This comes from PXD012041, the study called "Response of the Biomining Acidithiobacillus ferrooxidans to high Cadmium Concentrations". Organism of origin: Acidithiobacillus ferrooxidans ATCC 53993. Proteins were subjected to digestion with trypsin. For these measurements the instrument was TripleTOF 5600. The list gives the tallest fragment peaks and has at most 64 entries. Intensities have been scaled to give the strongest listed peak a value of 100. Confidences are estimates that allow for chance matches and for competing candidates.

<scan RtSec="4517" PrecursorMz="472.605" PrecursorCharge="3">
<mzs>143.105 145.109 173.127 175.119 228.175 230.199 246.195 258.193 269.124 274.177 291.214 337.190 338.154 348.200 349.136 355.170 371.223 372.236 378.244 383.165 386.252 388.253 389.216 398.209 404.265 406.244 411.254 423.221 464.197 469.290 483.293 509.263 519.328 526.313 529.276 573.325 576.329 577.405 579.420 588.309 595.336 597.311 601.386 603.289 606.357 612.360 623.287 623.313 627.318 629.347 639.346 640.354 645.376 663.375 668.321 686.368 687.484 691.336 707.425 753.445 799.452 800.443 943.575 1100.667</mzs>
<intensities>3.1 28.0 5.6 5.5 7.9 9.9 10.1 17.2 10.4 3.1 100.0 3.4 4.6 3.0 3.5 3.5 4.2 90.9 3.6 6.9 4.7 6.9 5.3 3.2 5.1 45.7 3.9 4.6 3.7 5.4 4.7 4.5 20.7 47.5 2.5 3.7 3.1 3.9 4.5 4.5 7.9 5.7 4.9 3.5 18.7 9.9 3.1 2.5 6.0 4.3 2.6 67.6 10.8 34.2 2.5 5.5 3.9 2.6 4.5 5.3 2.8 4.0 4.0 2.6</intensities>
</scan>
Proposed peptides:
* (+144.10)-INPGNIGSLDK(+144.10) (0.99)
Monoisotopic mass: 1414.8024 Da | Backbone bonds with an ion: 10 of 10 | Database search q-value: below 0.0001 | Organism: Acidithiobacillus ferrooxidans | Order not shown by the fragments: none
Assigned peaks: {"whole tag": 145.109, "a1+": 230.199, "b1+": 258.193, "internal NPG": 269.124, "y1+": 291.214, "b2+": 372.236, "internal NPGN": 383.165, "y2-NH3+": 389.216, "y2+": 406.244, "b3+": 469.290, "y3+": 519.328, "b4+": 526.313, "y4+": 606.357, "a5+": 612.360, "b5+": 640.354, "y5-H2O+": 645.376, "y5+": 663.375, "b6+": 753.445}